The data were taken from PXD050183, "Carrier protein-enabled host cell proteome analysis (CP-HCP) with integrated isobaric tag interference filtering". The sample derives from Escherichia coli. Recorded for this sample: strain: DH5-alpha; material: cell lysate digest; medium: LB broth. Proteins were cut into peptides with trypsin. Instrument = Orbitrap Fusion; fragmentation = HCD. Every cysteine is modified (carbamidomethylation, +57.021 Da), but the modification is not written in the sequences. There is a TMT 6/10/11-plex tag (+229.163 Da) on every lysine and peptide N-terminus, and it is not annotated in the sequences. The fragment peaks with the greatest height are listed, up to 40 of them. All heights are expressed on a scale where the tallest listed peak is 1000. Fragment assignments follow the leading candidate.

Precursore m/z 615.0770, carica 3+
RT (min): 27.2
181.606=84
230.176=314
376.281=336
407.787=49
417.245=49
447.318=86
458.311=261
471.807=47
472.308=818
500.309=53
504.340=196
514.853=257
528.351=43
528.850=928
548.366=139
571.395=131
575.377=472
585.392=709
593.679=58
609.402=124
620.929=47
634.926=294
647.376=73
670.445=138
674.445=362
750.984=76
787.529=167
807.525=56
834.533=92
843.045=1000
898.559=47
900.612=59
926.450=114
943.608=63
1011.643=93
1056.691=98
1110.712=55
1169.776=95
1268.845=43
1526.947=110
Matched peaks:
376.28	y1
407.79	b3++
472.31	b4++
504.34	y2
528.85	b5++
575.38	y3
585.39	b6++
609.40	precursor-NH3+++
634.93	b7++
670.45	b8++
674.45	y4
750.98	y9++
787.53	y5
900.61	y6
943.61	b4
1011.64	y7-H2O
1056.69	b5
1169.78	b6
1268.85	b7
Candidate sequences:
- LKNELIVAQK - confident
Chemical formula: C76[13C]12H154N17[15N]3O21; Backbone bonds with an ion: 8 of 9; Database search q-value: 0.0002; Species: Escherichia coli